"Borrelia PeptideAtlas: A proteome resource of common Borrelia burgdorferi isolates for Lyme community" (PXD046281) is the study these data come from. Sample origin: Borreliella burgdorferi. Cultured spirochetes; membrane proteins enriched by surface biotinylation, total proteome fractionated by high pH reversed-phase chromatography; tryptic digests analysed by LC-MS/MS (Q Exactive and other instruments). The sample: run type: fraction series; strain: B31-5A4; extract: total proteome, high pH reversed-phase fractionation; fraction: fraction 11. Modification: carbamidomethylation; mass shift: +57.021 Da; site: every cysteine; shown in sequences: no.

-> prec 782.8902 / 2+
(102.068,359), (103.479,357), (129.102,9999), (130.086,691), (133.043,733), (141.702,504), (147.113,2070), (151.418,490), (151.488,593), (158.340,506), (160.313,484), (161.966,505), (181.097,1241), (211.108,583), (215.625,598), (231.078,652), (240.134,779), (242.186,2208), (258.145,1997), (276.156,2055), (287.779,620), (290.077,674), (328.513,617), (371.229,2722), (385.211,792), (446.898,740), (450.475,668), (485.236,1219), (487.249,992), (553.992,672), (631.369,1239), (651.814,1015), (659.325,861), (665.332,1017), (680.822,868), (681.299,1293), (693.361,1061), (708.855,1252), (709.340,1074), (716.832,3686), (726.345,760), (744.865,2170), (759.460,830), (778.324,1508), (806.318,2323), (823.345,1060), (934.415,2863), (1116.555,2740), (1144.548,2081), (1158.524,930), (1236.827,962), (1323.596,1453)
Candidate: not identified